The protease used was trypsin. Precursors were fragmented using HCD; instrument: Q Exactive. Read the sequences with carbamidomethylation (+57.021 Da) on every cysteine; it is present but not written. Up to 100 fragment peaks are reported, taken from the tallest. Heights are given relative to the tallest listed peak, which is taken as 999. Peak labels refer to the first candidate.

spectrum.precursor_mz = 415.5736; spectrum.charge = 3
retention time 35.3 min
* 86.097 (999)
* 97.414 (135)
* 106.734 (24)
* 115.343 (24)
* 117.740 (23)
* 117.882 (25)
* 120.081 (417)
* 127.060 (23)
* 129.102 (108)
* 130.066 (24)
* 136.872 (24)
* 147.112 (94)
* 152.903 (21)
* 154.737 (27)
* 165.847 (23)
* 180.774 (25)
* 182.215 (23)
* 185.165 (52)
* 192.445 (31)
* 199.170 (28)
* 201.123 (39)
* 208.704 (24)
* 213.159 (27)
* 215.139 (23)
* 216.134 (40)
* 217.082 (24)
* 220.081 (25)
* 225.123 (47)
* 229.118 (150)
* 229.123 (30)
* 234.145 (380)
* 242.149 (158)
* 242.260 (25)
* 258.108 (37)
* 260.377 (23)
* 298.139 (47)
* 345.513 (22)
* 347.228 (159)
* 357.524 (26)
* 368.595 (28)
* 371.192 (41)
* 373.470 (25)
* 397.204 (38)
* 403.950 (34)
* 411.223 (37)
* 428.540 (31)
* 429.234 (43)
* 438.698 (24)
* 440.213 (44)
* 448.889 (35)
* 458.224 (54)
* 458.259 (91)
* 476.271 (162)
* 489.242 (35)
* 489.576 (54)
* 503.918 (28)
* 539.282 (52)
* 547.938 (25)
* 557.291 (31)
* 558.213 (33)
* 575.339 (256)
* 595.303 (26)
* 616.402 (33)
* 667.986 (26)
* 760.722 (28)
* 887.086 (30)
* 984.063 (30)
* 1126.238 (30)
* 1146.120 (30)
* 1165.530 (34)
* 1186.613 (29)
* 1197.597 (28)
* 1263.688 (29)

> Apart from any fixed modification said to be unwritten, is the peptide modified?
No, nothing to report.

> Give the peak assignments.
imm. L/I (86.097); y1-18 (129.102); y1 (147.112); VI-28 internal (185.165); IS internal (201.123); VI internal (213.159); y2-18 (216.134); ES internal (217.082); b2-17 (225.123); VE internal (229.118); y2 (234.145); b2 (242.149); QE internal (258.108); y3 (347.228); b3 (371.192); ESVI internal (429.234); b4-18 (440.213); b4 (458.224); y4-18 (458.259); y4 (476.271); b5-18 (539.282); b5 (557.291); y5 (575.339)

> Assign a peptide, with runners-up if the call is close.
#1 LQESVIVEISK (confidence 99%)